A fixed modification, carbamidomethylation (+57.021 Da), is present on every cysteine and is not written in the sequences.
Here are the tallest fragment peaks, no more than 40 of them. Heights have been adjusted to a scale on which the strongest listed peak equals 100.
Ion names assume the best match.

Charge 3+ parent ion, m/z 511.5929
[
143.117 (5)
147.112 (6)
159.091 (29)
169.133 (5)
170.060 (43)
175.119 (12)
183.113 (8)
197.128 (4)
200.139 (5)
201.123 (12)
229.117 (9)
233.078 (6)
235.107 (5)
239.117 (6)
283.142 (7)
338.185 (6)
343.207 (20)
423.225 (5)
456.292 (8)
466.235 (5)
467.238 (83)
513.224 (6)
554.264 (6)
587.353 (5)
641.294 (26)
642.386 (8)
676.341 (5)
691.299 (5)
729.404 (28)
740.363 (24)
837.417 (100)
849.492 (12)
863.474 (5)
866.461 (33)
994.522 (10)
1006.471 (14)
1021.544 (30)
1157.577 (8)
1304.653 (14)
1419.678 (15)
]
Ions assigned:
866.461,y(7)
159.091,imm(W)
729.404,y(6)
343.207,y(3)
1419.678,y(11)
1304.653,y(10)
175.119,y(1)
201.123,a(2)
994.522,y(8)
229.117,b(2)
1157.577,y(9)
456.292,y(4)
Top candidate: LDFYQHSWLPAR - 99%
Mods: none | Elemental formula: C73H101N19O18 | Calculated monoisotopic mass: 1531.7572 Da | Precursor mass error: -0.2 ppm | Share of listed intensity explained: 31% | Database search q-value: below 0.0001 | Species: Homo sapiens | Measured neutral mass: 1531.757 Da | Order not fixed by the main ion series: S7-W8, P10-A11

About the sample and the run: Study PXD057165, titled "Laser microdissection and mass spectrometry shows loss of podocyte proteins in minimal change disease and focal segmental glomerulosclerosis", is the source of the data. The sample under study is from Homo sapiens. Enzyme: trypsin. Instrument used: Q Exactive.